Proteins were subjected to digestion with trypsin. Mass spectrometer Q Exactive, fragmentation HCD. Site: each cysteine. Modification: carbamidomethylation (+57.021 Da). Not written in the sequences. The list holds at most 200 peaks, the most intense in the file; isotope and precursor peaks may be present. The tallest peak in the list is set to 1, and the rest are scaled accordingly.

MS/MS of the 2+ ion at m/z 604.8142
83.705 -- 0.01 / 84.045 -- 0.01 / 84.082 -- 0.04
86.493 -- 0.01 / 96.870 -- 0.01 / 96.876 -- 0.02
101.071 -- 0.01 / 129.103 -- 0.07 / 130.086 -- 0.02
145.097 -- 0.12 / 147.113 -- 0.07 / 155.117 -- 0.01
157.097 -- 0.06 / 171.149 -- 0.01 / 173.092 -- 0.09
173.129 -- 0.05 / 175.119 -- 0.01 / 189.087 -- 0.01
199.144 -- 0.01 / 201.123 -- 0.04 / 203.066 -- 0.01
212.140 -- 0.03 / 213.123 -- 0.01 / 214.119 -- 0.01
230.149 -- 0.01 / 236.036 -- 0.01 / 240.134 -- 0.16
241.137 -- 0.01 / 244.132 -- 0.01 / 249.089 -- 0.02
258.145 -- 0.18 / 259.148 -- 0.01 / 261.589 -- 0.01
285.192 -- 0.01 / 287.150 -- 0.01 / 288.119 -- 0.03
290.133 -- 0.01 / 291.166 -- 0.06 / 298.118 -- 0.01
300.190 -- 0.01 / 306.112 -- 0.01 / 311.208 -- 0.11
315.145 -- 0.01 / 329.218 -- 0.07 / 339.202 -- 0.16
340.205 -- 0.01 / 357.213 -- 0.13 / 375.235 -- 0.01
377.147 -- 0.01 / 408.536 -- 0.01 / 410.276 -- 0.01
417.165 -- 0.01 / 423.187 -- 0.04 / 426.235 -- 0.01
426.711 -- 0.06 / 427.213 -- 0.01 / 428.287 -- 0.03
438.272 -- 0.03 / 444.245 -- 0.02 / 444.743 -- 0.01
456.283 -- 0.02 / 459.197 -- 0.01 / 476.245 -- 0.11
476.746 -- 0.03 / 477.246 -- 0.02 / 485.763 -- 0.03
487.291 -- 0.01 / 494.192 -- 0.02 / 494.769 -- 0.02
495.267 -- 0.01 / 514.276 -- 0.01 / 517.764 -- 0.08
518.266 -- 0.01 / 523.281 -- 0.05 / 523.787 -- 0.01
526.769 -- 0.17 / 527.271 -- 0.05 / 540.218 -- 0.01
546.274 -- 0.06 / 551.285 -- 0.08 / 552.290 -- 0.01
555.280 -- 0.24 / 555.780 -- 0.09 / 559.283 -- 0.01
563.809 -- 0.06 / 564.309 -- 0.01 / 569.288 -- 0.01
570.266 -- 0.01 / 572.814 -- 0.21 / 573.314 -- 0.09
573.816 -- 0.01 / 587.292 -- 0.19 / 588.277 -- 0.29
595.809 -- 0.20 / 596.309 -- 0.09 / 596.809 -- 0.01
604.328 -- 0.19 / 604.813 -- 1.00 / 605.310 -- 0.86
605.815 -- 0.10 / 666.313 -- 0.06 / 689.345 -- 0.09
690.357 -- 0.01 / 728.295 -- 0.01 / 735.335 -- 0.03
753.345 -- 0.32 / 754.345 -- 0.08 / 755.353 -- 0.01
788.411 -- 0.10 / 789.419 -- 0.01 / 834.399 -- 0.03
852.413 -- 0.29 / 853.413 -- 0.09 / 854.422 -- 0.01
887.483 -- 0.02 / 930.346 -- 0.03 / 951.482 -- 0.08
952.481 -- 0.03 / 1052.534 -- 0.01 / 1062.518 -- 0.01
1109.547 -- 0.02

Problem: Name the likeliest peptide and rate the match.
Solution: VGTVVSDKM(+15.99)EK (99%)

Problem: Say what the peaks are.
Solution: {"84.045": "imm. E-H2O", "84.082": "imm. K-NH3", "129.103": "a2+", "130.086": "y1-NH3+", "147.113": "y1+", "157.097": "b2+", "171.149": "int(VV-CO)", "173.129": "int(TV-CO)", "199.144": "int(VV)", "201.123": "int(TV)", "203.066": "int(SD)", "230.149": "a3+", "240.134": "b3-H2O+", "241.137": "b3-H2O+ M+1", "258.145": "b3+", "259.148": "b3+ M+1", "300.190": "int(TVV)", "329.218": "a4+", "339.202": "b4-H2O+", "340.205": "b4-H2O+ M+1", "357.213": "b4+", "423.187": "y3+", "426.711": "y7++", "427.213": "y7++ M+1", "428.287": "a5+", "438.272": "b5-H2O+", "444.245": "y8-CH4SO++", "444.743": "y8-CH4SO++ M+1", "456.283": "b5+", "476.245": "y8++", "476.746": "y8++ M+1", "477.246": "y8++ M+2", "487.291": "y4-CH4SO+", "494.769": "y9-CH4SO++", "495.267": "y9-CH4SO++ M+1", "517.764": "y9-H2O++", "518.266": "y9-H2O++ M+1", "523.281": "y10-CH4SO++", "523.787": "y10-CH4SO++ M+1", "526.769": "y9++", "527.271": "y9++ M+1", "546.274": "y10-H2O++", "551.285": "y4+", "552.290": "y4+ M+1", "555.280": "y10++", "555.780": "y10++ M+1", "572.814": "precursor-CH4SO++", "573.314": "precursor-CH4SO++ M+1", "573.816": "precursor-CH4SO++ M+2", "595.809": "precursor-H2O++", "596.309": "precursor-H2O++ M+1", "596.809": "precursor-H2O++ M+2", "604.813": "precursor++", "605.310": "precursor++ M+1", "605.815": "precursor++ M+2", "666.313": "y5+", "689.345": "y6-CH4SO+", "735.335": "y6-H2O+", "753.345": "y6+", "754.345": "y6+ M+1", "755.353": "y6+ M+2", "788.411": "y7-CH4SO+", "789.419": "y7-CH4SO+ M+1", "834.399": "y7-H2O+", "852.413": "y7+", "853.413": "y7+ M+1", "854.422": "y7+ M+2", "887.483": "y8-CH4SO+", "951.482": "y8+", "952.481": "y8+ M+1", "1052.534": "y9+", "1062.518": "b10+", "1109.547": "y10+"}

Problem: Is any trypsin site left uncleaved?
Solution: 1 missed, following K8.

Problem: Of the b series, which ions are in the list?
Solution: b2, b3, b4, b5 and b10.